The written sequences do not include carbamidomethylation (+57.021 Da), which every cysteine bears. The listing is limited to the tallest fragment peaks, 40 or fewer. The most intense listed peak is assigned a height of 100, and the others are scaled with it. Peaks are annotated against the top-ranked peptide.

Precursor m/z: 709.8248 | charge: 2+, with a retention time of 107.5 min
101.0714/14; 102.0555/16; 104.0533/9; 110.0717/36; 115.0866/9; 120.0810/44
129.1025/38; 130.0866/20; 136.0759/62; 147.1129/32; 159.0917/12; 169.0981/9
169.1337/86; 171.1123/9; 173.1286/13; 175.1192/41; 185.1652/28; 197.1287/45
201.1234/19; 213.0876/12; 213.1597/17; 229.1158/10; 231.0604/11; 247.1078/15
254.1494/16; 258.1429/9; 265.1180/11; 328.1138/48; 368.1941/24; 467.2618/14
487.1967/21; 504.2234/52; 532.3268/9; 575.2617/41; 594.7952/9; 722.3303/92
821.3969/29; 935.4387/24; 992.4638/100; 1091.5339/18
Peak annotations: no assignments
Best hit: unidentified
Measured neutral mass: 1417.635 Da

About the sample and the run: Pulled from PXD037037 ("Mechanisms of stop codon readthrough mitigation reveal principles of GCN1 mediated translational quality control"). Species listed for the study: Caenorhabditis elegans and Homo sapiens. Digestion: trypsin. These are HCD spectra acquired on Q Exactive HF.